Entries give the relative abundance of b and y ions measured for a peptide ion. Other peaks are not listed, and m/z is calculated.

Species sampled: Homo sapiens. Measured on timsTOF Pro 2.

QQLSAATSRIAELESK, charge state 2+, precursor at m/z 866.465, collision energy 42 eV
ion at 363.187, 8569 "y3"
ion at 370.208, 10000 "b3"
ion at 476.271, 7368 "y4"
ion at 605.314, 5415 "y5"
ion at 676.351, 9624 "y6"
ion at 789.435, 3760 "y7"
ion at 943.496, 752 "b9"
ion at 1056.580, 6616 "b10"
ion at 1127.617, 6240 "b11"
ion at 1204.653, 1954 "y11"
ion at 1256.659, 6392 "b12"
ion at 1275.690, 4661 "y12"
ion at 1362.722, 2632 "y13"
ion at 1369.743, 4136 "b13"
ion at 1475.806, 4060 "y14"
ion at 1498.786, 5112 "b14"

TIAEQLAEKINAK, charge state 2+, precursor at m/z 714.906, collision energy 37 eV
ion at 215.139, 5459 "b2"
ion at 286.176, 6382 "b3"
ion at 332.193, 9385 "y3"
ion at 415.219, 4602 "b4"
ion at 445.277, 4602 "y4"
ion at 543.277, 10000 "b5"
ion at 573.372, 1350 "y5"
ion at 702.414, 3804 "y6"
ion at 773.452, 8652 "y7"
ion at 886.536, 4663 "y8"
ion at 984.536, 5029 "b9"
ion at 1014.594, 3191 "y9"
ion at 1097.620, 7056 "b10"
ion at 1143.637, 3313 "y10"
ion at 1211.663, 3926 "b11"
ion at 1214.674, 3621 "y11"

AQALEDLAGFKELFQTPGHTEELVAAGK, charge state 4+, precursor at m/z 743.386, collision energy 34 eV
ion at 271.140, 6641 "b3"
ion at 344.205, 9160 "y7++"
ion at 346.208, 8823 "y4"
ion at 445.277, 8320 "y5"
ion at 556.291, 7729 "y11++"
ion at 604.817, 2437 "y12++"
ion at 637.325, 7563 "b12++"
ion at 655.341, 7393 "y13++"
ion at 719.370, 10000 "y14++"
ion at 741.378, 4958 "b7"
ion at 792.904, 7729 "y15++"
ion at 816.446, 5464 "y8"
ion at 849.446, 8657 "y16++"
ion at 869.436, 8486 "b9"
ion at 917.494, 3362 "y9"
ion at 978.015, 6553 "y18++"
ion at 1027.521, 7480 "b19++"
ion at 1080.060, 7729 "y20++"
ion at 1208.627, 3362 "y12"